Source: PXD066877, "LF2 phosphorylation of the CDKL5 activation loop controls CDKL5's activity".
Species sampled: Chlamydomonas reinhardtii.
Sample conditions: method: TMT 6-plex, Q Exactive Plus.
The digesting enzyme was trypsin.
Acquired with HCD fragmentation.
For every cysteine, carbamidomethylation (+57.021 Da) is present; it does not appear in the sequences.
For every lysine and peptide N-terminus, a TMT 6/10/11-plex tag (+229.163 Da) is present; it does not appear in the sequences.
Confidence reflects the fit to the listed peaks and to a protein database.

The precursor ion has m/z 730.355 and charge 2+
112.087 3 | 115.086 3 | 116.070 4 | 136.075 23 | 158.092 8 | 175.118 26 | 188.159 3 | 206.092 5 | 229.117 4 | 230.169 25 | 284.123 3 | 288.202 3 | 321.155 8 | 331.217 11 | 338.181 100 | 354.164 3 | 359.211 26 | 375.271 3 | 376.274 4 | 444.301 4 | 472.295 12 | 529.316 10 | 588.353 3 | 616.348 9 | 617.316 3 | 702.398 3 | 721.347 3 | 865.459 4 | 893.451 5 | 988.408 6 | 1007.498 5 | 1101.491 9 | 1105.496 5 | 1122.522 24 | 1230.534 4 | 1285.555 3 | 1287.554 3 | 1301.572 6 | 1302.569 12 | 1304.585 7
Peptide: ELGSNYNDYR
Conf.: 0.99
PTMs: only the fixed ones
Molecular formula: C60[13C]4H95N16[15N]O22
Monoisotopic mass: 1458.6942 Da
Matched intensity: 82%
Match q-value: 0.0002
Protein: Calcium-transporting ATPase (CHLRE_09g388850v5, A0A2K3DDM4)
Neutral mass: 1458.695 Da
Residues whose order the peaks leave open: N5-Y6
Peaks accounted for: 175.118 (y1+); 338.181 (y2+); 988.408 (y8+); 1101.491 (y9+); 359.211 (b1+); 472.295 (b2+); 529.316 (b3+); 616.348 (b4+); 893.451 (b6+); 1007.498 (b7+); 1122.522 (b8+); 158.092 (y1-NH3+); 321.155 (y2-NH3+); 1105.496 (b8-NH3+); 331.217 (a1+); 444.301 (a2+); 588.353 (a4+); 865.459 (a6+); 721.347 (prec-H2O++); 112.087 (imm R-NH3); 136.075 (imm Y); 230.169 (whole tag)